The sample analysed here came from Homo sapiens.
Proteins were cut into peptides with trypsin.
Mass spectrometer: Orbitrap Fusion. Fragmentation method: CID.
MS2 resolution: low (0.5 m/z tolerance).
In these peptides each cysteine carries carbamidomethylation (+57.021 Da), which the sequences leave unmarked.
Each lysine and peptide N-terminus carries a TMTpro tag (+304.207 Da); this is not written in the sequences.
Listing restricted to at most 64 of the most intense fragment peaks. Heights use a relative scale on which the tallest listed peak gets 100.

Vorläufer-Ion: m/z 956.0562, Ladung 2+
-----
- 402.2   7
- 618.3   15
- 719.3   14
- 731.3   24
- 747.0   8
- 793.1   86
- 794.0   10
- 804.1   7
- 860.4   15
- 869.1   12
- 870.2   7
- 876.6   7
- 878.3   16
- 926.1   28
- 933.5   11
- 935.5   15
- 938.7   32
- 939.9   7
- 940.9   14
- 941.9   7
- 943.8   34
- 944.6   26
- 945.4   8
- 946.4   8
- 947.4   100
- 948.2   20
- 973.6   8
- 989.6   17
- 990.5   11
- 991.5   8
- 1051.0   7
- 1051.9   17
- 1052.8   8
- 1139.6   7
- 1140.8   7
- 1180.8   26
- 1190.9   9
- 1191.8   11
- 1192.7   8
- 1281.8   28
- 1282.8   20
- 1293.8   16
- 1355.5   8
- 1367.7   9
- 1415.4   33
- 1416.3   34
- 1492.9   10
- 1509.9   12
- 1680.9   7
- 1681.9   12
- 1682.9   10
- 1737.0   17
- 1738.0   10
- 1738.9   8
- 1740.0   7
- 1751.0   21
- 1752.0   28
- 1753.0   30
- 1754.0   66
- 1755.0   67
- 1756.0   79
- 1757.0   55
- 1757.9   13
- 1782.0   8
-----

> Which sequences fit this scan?
NSKIEISELNR, probability 99%

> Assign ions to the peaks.
y3	402.2
y5	618.3
y6	731.3
y10++	747.0
y7	860.4
b10++	869.1
b3	938.7
b3 13C	939.9
precursor-H2O++	947.4
y8	973.6
b4	1051.9
b4 13C	1052.8
b5	1180.8
b6	1293.8
y10	1492.9
b8	1509.9
b10	1737.0
b10 13C	1738.0

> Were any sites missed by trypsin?
It contains 1, located after K3.

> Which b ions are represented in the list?
b3, b4, b5, b6, b8 and b10.

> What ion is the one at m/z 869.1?
Identity of m/z 869.1: b10++ - the first 10 residues (NSKIEISELN), charge 2+.